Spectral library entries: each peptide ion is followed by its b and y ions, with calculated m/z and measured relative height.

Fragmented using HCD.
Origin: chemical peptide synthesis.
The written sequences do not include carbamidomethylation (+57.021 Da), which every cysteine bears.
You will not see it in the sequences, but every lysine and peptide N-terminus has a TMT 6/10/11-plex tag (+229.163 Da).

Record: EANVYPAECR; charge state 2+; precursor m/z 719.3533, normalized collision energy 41
175.119	350	y1
335.150	689	y2
359.213	450	b1
430.250	250	b2
464.192	50	y3
535.229	40	y4
544.293	999	b3
632.282	360	y5
643.361	789	b4
795.345	180	y6
806.425	390	b5
894.414	80	y7
903.477	20	b6
1008.457	80	y8
1079.494	240	y9
1103.557	30	b8

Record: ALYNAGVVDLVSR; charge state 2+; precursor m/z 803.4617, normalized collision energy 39
175.119	370	y1
262.151	120	y2
301.207	839	b1
361.219	80	y3
414.291	509	b2
474.303	999	y4
577.355	250	b3
589.330	70	y5
688.399	60	y6
691.398	370	b4
762.435	170	b5
787.467	40	y7
819.456	539	b6
844.489	130	y8
915.526	120	y9
918.525	230	b7
1017.593	50	b8
1029.569	160	y10
1132.620	270	b9
1192.632	170	y11
1245.704	30	b10
1305.716	140	y12

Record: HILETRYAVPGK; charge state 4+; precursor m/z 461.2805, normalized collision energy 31
184.118	30	b1++
240.660	30	b2++
265.679	729	y3++
297.202	30	b3++
327.201	40	b6+++
361.724	20	b4++
367.229	320	b1
374.227	10	y8+++
376.276	190	y1
381.556	80	b7+++
405.235	210	b8+++
433.297	649	y2
438.257	20	b9+++
480.313	170	b2
490.298	100	b6++
530.350	689	y3
560.837	100	y8++
571.830	170	b7++
607.348	999	b8++
625.359	240	y9++
656.882	529	b9++
681.901	160	y10++
722.440	50	b4
1213.689	20	b8

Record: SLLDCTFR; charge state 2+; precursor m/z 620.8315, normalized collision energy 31
175.119	290	y1
317.202	140	b1
322.187	50	y2
423.235	30	y3
430.286	120	b2
543.370	140	b3
583.266	949	y4
658.397	999	b4
698.293	90	y5
811.377	90	y6
818.428	140	b5
919.476	240	b6
924.461	130	y7
1066.544	130	b7

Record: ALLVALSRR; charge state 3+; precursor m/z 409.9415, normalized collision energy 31
166.114	10	y2++
175.119	390	y1
209.630	30	y3++
266.172	70	y4++
301.207	110	b1
301.690	140	y5++
331.220	20	y2
351.224	70	y6++
407.767	40	y7++
414.291	539	b2
418.252	140	y3
464.309	90	y8++
527.375	999	b3
531.336	130	y4
602.373	210	y5
626.444	370	b4
697.481	230	b5
701.442	50	y6
810.565	30	b6
814.526	20	y7
897.597	20	b7